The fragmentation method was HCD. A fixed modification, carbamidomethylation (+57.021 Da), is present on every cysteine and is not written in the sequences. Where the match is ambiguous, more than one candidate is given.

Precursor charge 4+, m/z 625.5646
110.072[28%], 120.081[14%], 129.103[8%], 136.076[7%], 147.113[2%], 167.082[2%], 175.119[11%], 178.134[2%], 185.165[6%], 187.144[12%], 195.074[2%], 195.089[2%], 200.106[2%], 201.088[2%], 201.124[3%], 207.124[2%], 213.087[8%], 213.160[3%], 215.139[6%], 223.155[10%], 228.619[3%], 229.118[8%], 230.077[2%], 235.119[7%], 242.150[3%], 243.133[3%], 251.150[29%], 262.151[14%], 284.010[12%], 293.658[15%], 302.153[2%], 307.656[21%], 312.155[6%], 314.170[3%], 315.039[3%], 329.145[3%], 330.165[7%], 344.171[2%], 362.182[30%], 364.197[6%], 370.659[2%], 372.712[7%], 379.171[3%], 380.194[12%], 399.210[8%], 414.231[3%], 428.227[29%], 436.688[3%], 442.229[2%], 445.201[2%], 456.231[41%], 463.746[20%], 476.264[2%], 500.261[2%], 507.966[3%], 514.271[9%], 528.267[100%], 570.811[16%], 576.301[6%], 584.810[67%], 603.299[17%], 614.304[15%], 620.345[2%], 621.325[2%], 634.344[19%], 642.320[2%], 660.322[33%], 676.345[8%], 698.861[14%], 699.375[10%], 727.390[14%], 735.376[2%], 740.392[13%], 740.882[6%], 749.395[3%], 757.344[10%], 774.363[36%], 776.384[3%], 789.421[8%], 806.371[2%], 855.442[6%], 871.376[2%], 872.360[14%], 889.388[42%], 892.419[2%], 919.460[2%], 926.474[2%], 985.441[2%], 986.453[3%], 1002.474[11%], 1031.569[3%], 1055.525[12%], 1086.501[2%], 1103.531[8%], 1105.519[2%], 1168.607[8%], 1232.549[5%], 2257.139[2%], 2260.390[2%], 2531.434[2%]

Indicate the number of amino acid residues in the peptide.
It contains 22 residues.

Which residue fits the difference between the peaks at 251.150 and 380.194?
The spacing comes out at 129.044. That corresponds to glutamate (E), residue mass 129.043.

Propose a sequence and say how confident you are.
HLEPHLQAEIVETIDNGFGHSR
Estimated confidence: 99%

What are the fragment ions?
110.072: immonium H, 120.081: immonium F, 175.119: y1, 185.165: int(IV-CO), 187.144: int(TI-CO), 195.089: int(GH), 200.106: y3^2, 201.088: int(AE), 201.124: int(VE-CO), 207.124: int(PH-CO), 213.160: int(IV), 215.139: int(TI), 223.155: a2, 228.619: y4^2, 229.118: int(VE), 230.077: int(DN), 235.119: int(PH), 242.150: int(LQ), 243.133: b6^3, 251.150: b2, 262.151: y2, 302.153: y5^2, 307.656: b5^2, 312.155: int(VET-H2O), 314.170: int(AEI), 329.145: int(QAE), 330.165: int(VET), 362.182: b3-H2O, 364.197: b6^2, 379.171: y7-NH3^2, 380.194: b3, 399.210: y3, 428.227: b7^2, 436.688: y8-NH3^2, 442.229: int(LQAE), 445.201: y8^2, 456.231: y4, 463.746: b8^2, 476.264: int(PHLQ), 528.267: b9^2, 576.301: b10-NH3^2, 584.810: b10^2, 603.299: y5, 614.304: b5, 634.344: b11^2, 660.322: y6, 676.345: int(PHLQAE), 698.861: b12^2, 727.390: b6, 749.395: b13^2, 757.344: y7-NH3, 774.363: y7, 855.442: b7, 871.376: y8-H2O, 872.360: y8-NH3, 889.388: y8, 985.441: y9-NH3, 1002.474: y9, 1055.525: b9, 1086.501: y10-NH3, 1103.531: y10, 1168.607: b10

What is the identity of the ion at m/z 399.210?
m/z 399.210 is assigned as y3, that is, the last 3 residues (HSR), charge 1+.

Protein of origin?
Torsin-3A (TOR3A, Q9H497), residues 301 to 322.

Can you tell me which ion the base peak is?
That peak, m/z 528.267, is b9^2: the first 9 residues (HLEPHLQAE), charge 2+.

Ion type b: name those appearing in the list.
b2, b3, b5, b6, b7, b8, b9, b10, b11, b12 and b13.